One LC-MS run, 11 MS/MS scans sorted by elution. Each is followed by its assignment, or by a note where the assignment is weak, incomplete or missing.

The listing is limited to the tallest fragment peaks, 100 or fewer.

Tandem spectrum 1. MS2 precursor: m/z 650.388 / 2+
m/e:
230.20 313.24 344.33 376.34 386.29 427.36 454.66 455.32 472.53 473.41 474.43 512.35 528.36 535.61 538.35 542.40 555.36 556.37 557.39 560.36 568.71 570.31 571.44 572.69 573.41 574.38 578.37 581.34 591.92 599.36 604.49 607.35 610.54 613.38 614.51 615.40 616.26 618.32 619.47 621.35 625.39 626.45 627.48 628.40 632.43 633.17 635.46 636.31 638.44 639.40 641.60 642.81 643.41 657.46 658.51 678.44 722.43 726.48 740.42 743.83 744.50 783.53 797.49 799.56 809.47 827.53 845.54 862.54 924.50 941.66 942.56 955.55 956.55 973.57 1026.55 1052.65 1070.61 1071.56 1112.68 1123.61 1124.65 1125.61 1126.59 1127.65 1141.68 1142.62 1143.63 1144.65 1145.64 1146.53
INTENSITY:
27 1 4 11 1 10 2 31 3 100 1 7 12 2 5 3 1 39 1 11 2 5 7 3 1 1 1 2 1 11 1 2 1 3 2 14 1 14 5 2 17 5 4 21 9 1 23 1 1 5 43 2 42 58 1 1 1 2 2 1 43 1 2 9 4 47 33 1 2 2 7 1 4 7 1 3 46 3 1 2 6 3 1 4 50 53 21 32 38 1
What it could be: {"[+229.1629]-PQTSPSPK[+229.1629]": 0.99}
Elemental formula: C52[13C]8H100N12[15N]2O17; Theoretical neutral mass: 1298.7600 Da; Explained intensity: 54%; Cleavages seen: 7 of 7; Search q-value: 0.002; Source protein: Adenylyl cyclase-associated protein 1 (CAP1, Q01518); Taxon: Homo sapiens; Precursor neutral mass: 1298.761 Da; Residues whose order the peaks leave open: none
Labelled peaks:
- y1, 376.34
- y2, 473.41
- y3, 560.36
- y4, 657.46
- y5, 744.50
- y6, 845.54
- y7, 973.57
- b2, 455.32
- b3, 556.37
- b4, 643.41
- b6, 827.53
- y3-H2O, 542.40
- y4-H2O, 639.40
- y5-H2O, 726.48
- y7-NH3, 956.55
- b3-H2O, 538.35
- b4-H2O, 625.39
- b6-H2O, 809.47
- a2, 427.36
- a3, 528.36
- a4, 615.40
- a6, 799.56
- prec-H2O++, 641.60
- y2 isotope, 474.43
- b3 isotope, 557.39
- y4 isotope, 658.51

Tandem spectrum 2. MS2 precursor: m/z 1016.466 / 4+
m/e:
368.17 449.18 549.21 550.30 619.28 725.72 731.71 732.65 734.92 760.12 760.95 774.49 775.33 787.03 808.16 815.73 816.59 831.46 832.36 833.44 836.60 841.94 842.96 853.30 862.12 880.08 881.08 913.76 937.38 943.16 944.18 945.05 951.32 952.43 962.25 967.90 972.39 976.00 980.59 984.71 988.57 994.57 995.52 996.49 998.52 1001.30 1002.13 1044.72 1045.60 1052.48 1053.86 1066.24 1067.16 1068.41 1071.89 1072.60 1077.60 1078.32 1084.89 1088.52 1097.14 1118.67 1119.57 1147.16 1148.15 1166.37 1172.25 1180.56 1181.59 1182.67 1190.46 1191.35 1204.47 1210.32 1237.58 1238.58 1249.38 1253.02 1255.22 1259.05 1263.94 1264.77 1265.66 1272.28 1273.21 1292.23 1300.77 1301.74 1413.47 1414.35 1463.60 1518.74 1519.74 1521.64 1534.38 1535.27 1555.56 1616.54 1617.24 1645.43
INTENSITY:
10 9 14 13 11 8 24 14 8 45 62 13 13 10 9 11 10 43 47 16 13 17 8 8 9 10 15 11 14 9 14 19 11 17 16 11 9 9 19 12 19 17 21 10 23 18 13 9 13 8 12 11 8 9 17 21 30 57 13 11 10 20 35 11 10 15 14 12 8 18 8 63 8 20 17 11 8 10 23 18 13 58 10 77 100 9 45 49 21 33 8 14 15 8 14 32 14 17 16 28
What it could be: {"[+229.1629]-QPSGGQIHTGMGSYQQNSM[+15.9949]GSYGPQGGQ[+0.9840]YGPQGGYPR picked at isotope +2": 0.25, "[+229.1629]-QPSGGQIHTGMGSYQQNSM[+15.9949]GSYGPQGGQYGPQ[+0.9840]GGYPR picked at isotope +2": 0.20, "[+229.1629]-QPSGGQIHTGMGSYQQN[+0.9840]SM[+15.9949]GSYGPQGGQYGPQGGYPR picked at isotope +2": 0.15, "[+229.1629]-Q[+0.9840]PSGGQIHTGMGSYQQNSM[+15.9949]GSYGPQGGQYGPQGGYPR picked at isotope +2": 0.05}
Precursor neutral mass: 4061.835 Da (M+2 peak)
Labelled peaks, assuming the first:
- y5, 549.21
- y7, 774.49
- y8, 831.46
- y9, 994.57
- y11, 1180.56
- y12, 1237.58
- y15, 1519.74
- y28++, 1463.60
- b15++, 880.08
- b16++, 944.18
- b18++, 1044.72
- b28++, 1534.38
- y11 isotope, 1181.59
- y12 isotope, 1238.58

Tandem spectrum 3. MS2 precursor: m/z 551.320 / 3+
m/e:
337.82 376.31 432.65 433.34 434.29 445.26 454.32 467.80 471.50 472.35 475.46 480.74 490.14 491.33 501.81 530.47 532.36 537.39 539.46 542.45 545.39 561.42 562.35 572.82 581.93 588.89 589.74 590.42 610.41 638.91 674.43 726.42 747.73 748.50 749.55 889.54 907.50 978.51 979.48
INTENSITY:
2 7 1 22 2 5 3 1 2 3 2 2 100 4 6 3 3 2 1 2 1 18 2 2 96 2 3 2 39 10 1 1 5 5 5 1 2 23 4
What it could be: {"[+229.1629]-QLN[+0.9840]GTYAIAGGK[+229.1629]": 0.80, "[+229.1629]-Q[+0.9840]LNGTYAIAGGK[+229.1629]": 0.05}
Source protein: Tyrosine-protein kinase ZAP-70 (ZAP70, P43403); Taxon: Homo sapiens; Precursor neutral mass: 1650.938 Da
Labelled peaks, assuming the first:
- y1, 376.31
- y2, 433.34
- y4, 561.42
- b6, 907.50
- b7, 978.51
- b7++, 490.14
- b9++, 581.93
- b10++, 610.41
- y3-H2O, 472.35
- b6-H2O++, 445.26
- b8-H2O++, 537.39
- b11++ or y11-H2O++, 638.91
- y2 isotope, 434.29
- y4 isotope, 562.35
- b7 isotope, 979.48

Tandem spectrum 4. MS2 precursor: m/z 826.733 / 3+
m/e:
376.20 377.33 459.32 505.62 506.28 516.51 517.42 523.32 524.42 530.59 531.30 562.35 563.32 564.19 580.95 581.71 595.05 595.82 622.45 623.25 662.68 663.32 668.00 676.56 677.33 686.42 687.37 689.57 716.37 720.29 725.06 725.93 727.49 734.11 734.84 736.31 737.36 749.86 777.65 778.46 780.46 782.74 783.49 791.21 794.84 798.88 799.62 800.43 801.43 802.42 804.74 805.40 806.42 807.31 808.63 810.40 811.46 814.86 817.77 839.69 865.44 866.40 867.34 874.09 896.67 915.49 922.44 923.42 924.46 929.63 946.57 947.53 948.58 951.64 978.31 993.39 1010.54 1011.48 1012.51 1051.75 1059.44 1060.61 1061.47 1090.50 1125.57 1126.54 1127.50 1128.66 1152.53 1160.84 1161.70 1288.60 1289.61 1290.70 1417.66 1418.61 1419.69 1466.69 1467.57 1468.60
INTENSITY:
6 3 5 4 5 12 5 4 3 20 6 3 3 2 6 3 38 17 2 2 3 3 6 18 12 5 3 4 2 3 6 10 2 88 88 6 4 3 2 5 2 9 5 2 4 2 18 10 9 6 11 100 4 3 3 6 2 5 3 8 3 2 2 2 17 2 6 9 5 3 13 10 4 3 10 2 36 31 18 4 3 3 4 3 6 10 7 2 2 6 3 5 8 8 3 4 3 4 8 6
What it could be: {"[+229.1629]-AMMSQSGHEYDPINYM[+15.9949]K[+229.1629] picked at isotope +2": 0.98}
Elemental formula: C101[13C]8H168N24[15N]2O33S3; Theoretical neutral mass: 2475.1638 Da; Explained intensity: 29%; Cleavages seen: 11 of 16; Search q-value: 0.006; Source protein: E3 ubiquitin-protein ligase RBBP6 (RBBP6, Q7Z6E9); Taxon: Homo sapiens; Precursor neutral mass: 2477.177 Da (M+2 peak); Residues whose order the peaks leave open: A1-Q5, I13-N14
Labelled peaks:
- y1, 376.20
- y2, 523.32
- y3, 686.42
- y6, 1010.54
- y7, 1125.57
- y8, 1288.60
- y9, 1417.66
- b5, 778.46
- b6, 865.44
- b7, 922.44
- b8, 1059.44
- b8++, 530.59
- b9++, 595.05
- b10++, 676.56
- b11, 1466.69
- b11++, 734.11
- b12++, 782.74
- y3 isotope, 687.37

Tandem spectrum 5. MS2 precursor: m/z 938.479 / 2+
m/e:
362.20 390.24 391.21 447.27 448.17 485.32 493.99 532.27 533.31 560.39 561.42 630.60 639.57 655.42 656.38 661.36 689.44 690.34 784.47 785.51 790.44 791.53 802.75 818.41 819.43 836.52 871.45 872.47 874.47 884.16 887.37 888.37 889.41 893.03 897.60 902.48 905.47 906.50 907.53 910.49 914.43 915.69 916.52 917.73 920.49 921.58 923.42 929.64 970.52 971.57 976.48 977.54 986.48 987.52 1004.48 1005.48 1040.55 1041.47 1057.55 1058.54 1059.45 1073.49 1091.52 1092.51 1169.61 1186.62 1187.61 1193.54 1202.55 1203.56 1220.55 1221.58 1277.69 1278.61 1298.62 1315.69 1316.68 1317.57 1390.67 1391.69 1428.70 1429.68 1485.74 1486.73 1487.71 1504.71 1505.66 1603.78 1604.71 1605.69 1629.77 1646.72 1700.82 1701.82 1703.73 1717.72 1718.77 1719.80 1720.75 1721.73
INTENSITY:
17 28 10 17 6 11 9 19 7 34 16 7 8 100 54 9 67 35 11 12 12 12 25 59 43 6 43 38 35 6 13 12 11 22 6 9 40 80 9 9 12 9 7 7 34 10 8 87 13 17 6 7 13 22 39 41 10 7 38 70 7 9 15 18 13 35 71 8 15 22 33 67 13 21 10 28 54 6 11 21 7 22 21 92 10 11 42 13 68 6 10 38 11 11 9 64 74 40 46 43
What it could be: {"[+229.1629]-C[+57.0215]GLEESVSEGLNVPR picked at isotope +1": 0.98}
Elemental formula: C75[13C]4H132N21[15N]O28S; Theoretical neutral mass: 1873.9407 Da; Explained intensity: 42%; Cleavages seen: 14 of 14; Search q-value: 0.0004; Source protein: Protein phosphatase 1 regulatory subunit 35 (PPP1R35, Q8TAP8); Taxon: Homo sapiens; Precursor neutral mass: 1874.943 Da (M+1 peak); Residues whose order the peaks leave open: none
Labelled peaks:
- y4, 485.32
- y6, 655.42
- y7, 784.47
- y8, 871.45
- y9, 970.52
- y10, 1057.55
- y11, 1186.62
- y12, 1315.69
- y13, 1428.70
- y14, 1485.74
- b1, 390.24
- b2, 447.27
- b3, 560.39
- b4, 689.44
- b5, 818.41
- b6, 905.47
- b7, 1004.48
- b8, 1091.52
- b9, 1220.55
- b10, 1277.69
- b11, 1390.67
- b12, 1504.71
- b13, 1603.78
- b14, 1700.82
- y10-NH3, 1040.55
- y11-NH3, 1169.61
- y12-NH3, 1298.62
- b6-H2O, 887.37
- b7-H2O, 986.48
- b8-H2O, 1073.49
- b9-H2O, 1202.55
- b12-H2O, 1486.73
- a1, 362.20
- a3, 532.27
- a4, 661.36
- a5, 790.44
- a7, 976.48
- b1 isotope, 391.21
- b2 isotope, 448.17
- b3 isotope, 561.42
- y6 isotope, 656.38
- b4 isotope, 690.34
- y10-NH3 isotope, 1041.47
- b14 isotope, 1701.82

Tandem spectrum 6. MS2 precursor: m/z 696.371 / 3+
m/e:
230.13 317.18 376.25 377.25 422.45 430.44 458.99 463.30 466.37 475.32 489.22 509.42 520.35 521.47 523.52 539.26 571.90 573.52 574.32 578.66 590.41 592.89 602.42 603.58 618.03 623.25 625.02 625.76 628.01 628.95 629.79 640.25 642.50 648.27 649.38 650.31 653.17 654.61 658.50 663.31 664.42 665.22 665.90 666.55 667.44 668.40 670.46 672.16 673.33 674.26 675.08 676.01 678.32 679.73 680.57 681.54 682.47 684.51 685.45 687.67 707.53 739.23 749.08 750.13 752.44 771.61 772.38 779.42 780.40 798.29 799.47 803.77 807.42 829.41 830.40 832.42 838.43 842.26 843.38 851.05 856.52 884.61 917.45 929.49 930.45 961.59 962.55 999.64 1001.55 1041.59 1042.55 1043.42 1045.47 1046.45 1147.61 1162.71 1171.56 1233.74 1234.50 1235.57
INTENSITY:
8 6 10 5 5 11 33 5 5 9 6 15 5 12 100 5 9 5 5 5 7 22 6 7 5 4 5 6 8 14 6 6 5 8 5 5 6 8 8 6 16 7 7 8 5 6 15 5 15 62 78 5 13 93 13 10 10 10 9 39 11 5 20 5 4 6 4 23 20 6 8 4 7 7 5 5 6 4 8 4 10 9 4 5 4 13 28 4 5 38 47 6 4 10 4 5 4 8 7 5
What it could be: {"[+229.1629]-LYAAMHEPDGVAGVSAIR picked at isotope +1": 0.99}
Elemental formula: C89[13C]4H149N24[15N]O27S; Theoretical neutral mass: 2085.0880 Da; Explained intensity: 22%; Cleavages seen: 8 of 17; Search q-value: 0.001; Source protein: Serine/threonine-protein kinase ATR (ATR, Q13535); Taxon: Homo sapiens; Precursor neutral mass: 2086.091 Da (M+1 peak); Residues whose order the peaks leave open: L1-A4, G10-V11, G13-R18
Labelled peaks:
- y6, 602.42
- y7, 673.33
- y9, 829.41
- y11, 1041.59
- y11++, 521.47
- b4, 648.27
- b5, 779.42
- b6++, 458.99
- b7, 1045.47
- b7++, 523.52
- b8++, 571.90
- b11++, 707.53

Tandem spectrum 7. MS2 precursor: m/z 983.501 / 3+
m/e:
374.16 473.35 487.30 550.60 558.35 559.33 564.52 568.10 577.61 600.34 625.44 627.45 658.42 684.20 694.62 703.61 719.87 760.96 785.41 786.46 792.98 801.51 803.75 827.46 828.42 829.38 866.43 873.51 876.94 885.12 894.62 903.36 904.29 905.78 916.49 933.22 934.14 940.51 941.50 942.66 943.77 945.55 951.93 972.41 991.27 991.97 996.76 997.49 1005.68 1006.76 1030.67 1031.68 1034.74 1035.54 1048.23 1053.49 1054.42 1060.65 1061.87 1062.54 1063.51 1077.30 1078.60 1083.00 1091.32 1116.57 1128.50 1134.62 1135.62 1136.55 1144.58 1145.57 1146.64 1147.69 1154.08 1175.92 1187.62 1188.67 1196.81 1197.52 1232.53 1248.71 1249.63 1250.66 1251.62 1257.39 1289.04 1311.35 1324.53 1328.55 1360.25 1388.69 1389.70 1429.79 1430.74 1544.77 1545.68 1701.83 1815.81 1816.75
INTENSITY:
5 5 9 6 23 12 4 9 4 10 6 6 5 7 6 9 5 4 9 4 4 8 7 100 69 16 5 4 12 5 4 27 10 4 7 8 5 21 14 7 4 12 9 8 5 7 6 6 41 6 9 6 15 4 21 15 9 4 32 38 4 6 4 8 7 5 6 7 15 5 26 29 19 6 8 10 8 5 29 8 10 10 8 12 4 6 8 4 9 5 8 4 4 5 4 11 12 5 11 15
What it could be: {"[+229.1629]-SGLLGQMNNPSTNGVN[+0.9840]GHLPGDALAAGR": 0.70, "[+229.1629]-SGLLGQMNNPSTN[+0.9840]GVNGHLPGDALAAGR": 0.10}
Precursor neutral mass: 2947.481 Da
Labelled peaks, assuming the first:
- y6, 558.35
- y9, 827.46
- y10, 940.51
- y12, 1134.62
- y12++, 568.10
- y13++, 625.44
- y15++, 703.61
- y19++, 903.36
- b4, 600.34
- b6, 785.41
- b7, 916.49
- b8, 1030.67
- b9, 1144.58
- b11, 1328.55
- b12, 1429.79
- b19++, 1061.87
- y11-NH3, 1060.65
- y13-NH3, 1232.53
- y5 or b3, 487.30
- b6 isotope, 786.46
- y9 isotope, 828.42
- y10 isotope, 941.50
- b8 isotope, 1031.68
- b12 isotope, 1430.74

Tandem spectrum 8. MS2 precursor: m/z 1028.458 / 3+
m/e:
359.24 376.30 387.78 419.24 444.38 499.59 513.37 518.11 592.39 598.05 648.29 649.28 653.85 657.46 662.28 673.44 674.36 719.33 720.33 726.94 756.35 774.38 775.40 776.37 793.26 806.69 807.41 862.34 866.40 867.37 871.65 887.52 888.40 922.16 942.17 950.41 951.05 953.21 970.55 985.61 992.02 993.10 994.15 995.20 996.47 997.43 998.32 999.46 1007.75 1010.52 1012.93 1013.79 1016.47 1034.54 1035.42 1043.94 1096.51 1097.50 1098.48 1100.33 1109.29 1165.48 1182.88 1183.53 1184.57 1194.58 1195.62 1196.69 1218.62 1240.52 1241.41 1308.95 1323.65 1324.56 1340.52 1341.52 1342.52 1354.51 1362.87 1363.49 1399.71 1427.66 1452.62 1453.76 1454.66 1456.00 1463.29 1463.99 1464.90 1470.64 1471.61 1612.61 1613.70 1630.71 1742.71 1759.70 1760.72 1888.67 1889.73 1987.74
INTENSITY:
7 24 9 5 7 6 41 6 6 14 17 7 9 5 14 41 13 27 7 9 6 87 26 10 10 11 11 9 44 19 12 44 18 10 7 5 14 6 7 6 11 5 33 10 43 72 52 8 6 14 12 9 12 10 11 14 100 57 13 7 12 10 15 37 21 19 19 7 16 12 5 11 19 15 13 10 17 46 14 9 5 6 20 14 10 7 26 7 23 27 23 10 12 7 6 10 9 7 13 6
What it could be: {"[+229.1629]-EC[+57.0215]EAFMVSGTEC[+57.0215]EEC[+57.0215]FLTC[+57.0215]HK[+229.1629] picked at isotope +1": 0.99}
Elemental formula: C123[13C]8H202N30[15N]2O43S5; Theoretical neutral mass: 3081.3416 Da; Explained intensity: 70%; Cleavages seen: 18 of 20; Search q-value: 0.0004; Source protein: GEM-interacting protein (GMIP, Q9P107); Taxon: Homo sapiens; Precursor neutral mass: 3082.352 Da (M+1 peak); Residues whose order the peaks leave open: C2-E3, T10-E11
Labelled peaks:
- y1, 376.30
- y2, 513.37
- y3, 673.44
- y4, 774.38
- y4++, 387.78
- y5, 887.52
- y5++, 444.38
- y6, 1034.54
- y7, 1194.58
- y7++, 598.05
- y8, 1323.65
- y12++, 922.16
- y13++, 950.41
- y14++, 994.15
- y15++, 1043.94
- y16++, 1109.29
- y17++, 1182.88
- y20++, 1362.87
- b1, 359.24
- b3, 648.29
- b4, 719.33
- b5, 866.40
- b6, 997.43
- b7, 1096.51
- b8, 1183.53
- b8++, 592.39
- b9, 1240.52
- b11, 1470.64
- b12, 1630.71
- b13, 1759.70
- b14, 1888.67
- b20++, 1354.51
- y4-H2O, 756.35
- y11-H2O++, 862.34
- b8-H2O, 1165.48
- y8++ or b10-H2O++, 662.28
- b11-H2O++ or y9++, 726.94
- y11++ or b13-H2O++, 871.65
- y9 or b11-H2O, 1452.62
- y10 or b12-H2O, 1612.61
- b3 isotope, 649.28
- y3 isotope, 674.36
- b4 isotope, 720.33
- y4 isotope, 775.40
- b5 isotope, 867.37
- y5 isotope, 888.40
- b6 isotope, 998.32
- b7 isotope, 1097.50
- b8 isotope, 1184.57
- b9 isotope, 1241.41
- y8 isotope, 1324.56
- b11 isotope, 1471.61
- b13 isotope, 1760.72

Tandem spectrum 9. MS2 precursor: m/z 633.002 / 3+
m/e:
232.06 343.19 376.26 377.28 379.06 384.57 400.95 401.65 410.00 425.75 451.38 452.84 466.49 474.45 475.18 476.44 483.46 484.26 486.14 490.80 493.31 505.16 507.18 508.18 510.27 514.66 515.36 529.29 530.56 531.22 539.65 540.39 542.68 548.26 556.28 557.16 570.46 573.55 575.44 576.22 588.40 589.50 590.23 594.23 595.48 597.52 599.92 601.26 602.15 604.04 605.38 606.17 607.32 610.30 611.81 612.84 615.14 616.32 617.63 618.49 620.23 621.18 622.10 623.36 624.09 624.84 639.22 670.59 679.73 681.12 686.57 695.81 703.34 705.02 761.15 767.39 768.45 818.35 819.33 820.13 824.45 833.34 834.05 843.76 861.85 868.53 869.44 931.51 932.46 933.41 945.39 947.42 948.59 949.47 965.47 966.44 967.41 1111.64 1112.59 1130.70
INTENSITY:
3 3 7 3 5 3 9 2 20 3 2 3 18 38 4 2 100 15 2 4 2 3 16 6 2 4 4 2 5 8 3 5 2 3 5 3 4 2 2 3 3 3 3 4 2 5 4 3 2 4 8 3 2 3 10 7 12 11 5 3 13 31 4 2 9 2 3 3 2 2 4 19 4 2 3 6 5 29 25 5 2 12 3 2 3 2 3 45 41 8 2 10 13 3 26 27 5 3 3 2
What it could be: {"[+229.1629]-FPTQDLPTFIQM[+15.9949]GR picked at isotope +1": 0.98}
Elemental formula: C83[13C]4H135N20[15N]O24S; Theoretical neutral mass: 1894.9814 Da; Explained intensity: 43%; Cleavages seen: 8 of 13; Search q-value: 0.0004; Source protein: Pantothenate kinase 3 (PANK3, Q9H999); Taxon: Homo sapiens; Precursor neutral mass: 1895.984 Da (M+1 peak); Residues whose order the peaks leave open: F1-Q4, P7-T8, G13-R14
Labelled peaks:
- y2, 232.06
- y3, 379.06
- y4, 507.18
- y5, 620.23
- y6, 767.39
- y8, 965.47
- y8++, 483.46
- b4, 703.34
- b5, 818.35
- b6, 931.51
- b6++, 466.49
- b10++, 695.81
- b12++, 833.34
- y8-H2O, 947.42
- y8-H2O++ or b2, 474.45
- y4 isotope, 508.18

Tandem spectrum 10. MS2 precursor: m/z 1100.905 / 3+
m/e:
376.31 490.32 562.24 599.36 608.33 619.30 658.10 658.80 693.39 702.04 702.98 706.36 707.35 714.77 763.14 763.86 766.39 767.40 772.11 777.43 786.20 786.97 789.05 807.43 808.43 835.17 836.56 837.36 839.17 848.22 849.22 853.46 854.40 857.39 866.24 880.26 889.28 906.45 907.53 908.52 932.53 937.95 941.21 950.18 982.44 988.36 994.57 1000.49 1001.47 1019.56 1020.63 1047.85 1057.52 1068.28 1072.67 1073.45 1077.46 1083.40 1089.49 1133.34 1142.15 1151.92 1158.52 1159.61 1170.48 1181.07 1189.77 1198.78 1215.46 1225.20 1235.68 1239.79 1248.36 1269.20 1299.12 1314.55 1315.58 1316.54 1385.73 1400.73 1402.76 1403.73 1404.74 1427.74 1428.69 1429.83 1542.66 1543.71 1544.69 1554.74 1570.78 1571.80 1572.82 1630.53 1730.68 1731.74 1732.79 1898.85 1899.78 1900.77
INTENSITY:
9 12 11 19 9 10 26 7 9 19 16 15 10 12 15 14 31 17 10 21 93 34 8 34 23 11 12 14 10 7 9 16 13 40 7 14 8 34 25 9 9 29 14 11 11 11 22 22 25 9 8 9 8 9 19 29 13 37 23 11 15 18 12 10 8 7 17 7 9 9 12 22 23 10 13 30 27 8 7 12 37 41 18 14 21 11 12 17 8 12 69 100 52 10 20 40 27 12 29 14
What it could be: {"[+229.1629]-SSSAGFSFGTGVIN[+0.9840]STPAPANTIVTSENK[+229.1629]": 0.85}
Elemental formula: C138[13C]8H232N34[15N]2O50; Theoretical neutral mass: 3299.6927 Da; Explained intensity: 40%; Cleavages seen: 19 of 28; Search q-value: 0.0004; Source protein: Nuclear pore complex protein Nup153 (NUP153, P49790); Taxon: Homo sapiens; Precursor neutral mass: 3299.693 Da; Residues whose order the peaks leave open: S1-A4, G5-F6, P17-A18, P19-T22, S26-E27
Labelled peaks:
- y1, 376.31
- y2, 490.32
- y4, 706.36
- y5, 807.43
- y6, 906.45
- y7, 1019.56
- y11, 1402.76
- y11++, 702.04
- y13, 1570.78
- y13++, 786.20
- y14++, 836.56
- y15++, 880.26
- y16++, 937.95
- b4, 562.24
- b6, 766.39
- b7, 853.46
- b8, 1000.49
- b9, 1057.52
- b10, 1158.52
- b11, 1215.46
- b12, 1314.55
- b13, 1427.74
- b14, 1542.66
- b14++, 772.11
- b16, 1730.68
- b16++, 866.24
- b18, 1898.85
- b18++, 950.18
- y11-NH3, 1385.73
- b8-H2O, 982.44
- y3 or b5, 619.30
- b6 isotope, 767.40
- y5 isotope, 808.43
- y6 isotope, 907.53
- b10 isotope, 1159.61
- b12 isotope, 1315.58

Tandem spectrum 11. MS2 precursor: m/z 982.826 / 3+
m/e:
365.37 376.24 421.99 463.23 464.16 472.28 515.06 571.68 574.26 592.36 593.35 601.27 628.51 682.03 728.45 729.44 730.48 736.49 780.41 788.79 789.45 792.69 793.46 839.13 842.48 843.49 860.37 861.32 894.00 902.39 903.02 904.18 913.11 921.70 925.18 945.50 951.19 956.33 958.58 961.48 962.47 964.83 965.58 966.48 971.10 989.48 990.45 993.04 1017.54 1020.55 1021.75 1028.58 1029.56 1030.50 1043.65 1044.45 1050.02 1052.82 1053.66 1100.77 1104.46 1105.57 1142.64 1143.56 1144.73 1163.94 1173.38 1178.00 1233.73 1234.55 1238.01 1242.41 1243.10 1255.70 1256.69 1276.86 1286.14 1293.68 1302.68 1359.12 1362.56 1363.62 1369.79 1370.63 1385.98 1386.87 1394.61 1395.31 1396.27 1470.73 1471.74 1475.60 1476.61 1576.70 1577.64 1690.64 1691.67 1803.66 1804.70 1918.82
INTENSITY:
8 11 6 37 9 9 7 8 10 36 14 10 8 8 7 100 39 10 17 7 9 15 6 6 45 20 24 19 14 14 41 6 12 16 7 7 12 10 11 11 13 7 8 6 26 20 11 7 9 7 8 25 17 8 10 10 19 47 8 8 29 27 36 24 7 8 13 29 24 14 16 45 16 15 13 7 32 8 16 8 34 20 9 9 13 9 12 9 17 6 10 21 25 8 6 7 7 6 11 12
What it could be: {"[+229.1629]-LEEGAMEDEELTN[+0.9840]LNWLHESK[+229.1629]": 0.65, "[+229.1629]-LEEGAMEDEELTNLN[+0.9840]WLHESK[+229.1629]": 0.20}
Source protein: Forkhead box protein N3 (FOXN3, O00409); Taxon: Homo sapiens; Precursor neutral mass: 2945.456 Da
Labelled peaks, assuming the first:
- y1, 376.24
- y2, 463.23
- y3, 592.36
- y5, 842.48
- y5++, 421.99
- y6, 1028.58
- y6++, 515.06
- y7, 1142.64
- y8, 1255.70
- y8++, 628.51
- y9, 1370.63
- y10, 1471.74
- y10++, 736.49
- y19++, 1238.01
- y20++, 1302.68
- b2, 472.28
- b3, 601.27
- b6, 860.37
- b7, 989.48
- b8, 1104.46
- b10, 1362.56
- b10++, 682.03
- b11, 1475.60
- b12, 1576.70
- b12++, 788.79
- b14, 1804.70
- b14++, 903.02
- b15, 1918.82
- b16++, 1052.82
- b18++, 1178.00
- b19++, 1242.41
- b20++, 1286.14
- y13-H2O++, 913.11
- y20-H2O++, 1293.68
- b14-H2O++, 894.00
- a7, 961.48
- y4++ or b5++, 365.37
- y4 or b5, 729.44
- b19-H2O++ or b9, 1233.73
- y2 isotope, 464.16
- y3 isotope, 593.35
- y5 isotope, 843.49
- b7 isotope, 990.45
- y6 isotope, 1029.56
- y7 isotope, 1143.56
- y8 isotope, 1256.69
- b10 isotope, 1363.62
- b12 isotope, 1577.64

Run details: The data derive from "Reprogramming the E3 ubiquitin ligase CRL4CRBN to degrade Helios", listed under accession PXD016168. Sample species: Homo sapiens. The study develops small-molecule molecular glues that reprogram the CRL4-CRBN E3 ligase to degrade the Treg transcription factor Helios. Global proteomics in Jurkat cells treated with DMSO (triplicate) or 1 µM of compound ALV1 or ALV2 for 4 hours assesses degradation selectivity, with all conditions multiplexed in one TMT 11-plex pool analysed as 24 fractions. Sample details: run type: fraction series; strain: Jurkat; material: cells; health: T-cell acute lymphoblastic leukemia cell line; time: 4 hours; tmt channels: vehicle (DMSO) x3, ALV1 1 µM, ALV2 1 µM; fraction: 3. The digestion used trypsin. Acquisition: CID on Orbitrap Fusion Lumos. Fragment tolerance: 0.5 m/z.